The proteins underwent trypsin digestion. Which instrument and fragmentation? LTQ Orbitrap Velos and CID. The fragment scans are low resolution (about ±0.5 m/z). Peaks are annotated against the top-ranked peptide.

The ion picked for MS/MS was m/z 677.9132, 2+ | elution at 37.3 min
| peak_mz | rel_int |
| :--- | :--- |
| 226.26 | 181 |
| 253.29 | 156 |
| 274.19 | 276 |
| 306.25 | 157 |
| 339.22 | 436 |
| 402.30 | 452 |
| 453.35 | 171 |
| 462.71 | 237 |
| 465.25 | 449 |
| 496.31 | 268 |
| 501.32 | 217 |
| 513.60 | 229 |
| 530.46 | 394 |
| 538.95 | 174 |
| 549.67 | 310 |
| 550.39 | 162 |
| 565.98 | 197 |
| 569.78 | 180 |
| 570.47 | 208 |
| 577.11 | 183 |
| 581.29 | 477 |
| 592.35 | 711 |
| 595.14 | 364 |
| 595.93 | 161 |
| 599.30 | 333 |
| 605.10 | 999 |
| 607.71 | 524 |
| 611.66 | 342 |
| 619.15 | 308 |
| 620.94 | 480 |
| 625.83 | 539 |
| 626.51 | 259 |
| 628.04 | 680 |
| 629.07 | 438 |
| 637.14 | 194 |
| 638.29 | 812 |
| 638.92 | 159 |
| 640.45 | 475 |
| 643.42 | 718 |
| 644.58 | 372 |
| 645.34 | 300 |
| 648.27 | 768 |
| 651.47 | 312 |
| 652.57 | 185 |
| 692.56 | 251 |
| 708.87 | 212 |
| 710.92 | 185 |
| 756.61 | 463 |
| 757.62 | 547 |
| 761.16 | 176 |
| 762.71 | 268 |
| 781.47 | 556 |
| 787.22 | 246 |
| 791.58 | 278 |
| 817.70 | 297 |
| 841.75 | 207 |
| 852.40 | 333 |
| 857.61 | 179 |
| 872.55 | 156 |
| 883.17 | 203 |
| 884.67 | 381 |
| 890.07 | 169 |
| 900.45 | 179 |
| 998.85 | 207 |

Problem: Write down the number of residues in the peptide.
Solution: It contains 11 residues.

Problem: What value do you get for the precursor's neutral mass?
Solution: The calculation (m/z − 1.00728) × 2 returns 1353.812 Da.

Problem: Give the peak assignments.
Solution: 274.19 y(2) | 339.22 b(3)-H2O | 402.30 y(3) | 453.35 b(4)-H2O | 530.46 y(4) | 549.67 y(9) 2+ | 599.30 b(5) | 626.51 y(5)-NH3 | 643.42 y(5) | 644.58 y(5) isotope | 756.61 y(6) | 884.67 y(7) | 998.85 y(8)

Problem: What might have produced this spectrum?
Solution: EQVNKLLKQVR (99%)

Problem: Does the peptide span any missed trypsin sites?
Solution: Yes, 2; the enzyme did not cut after K5 and K8.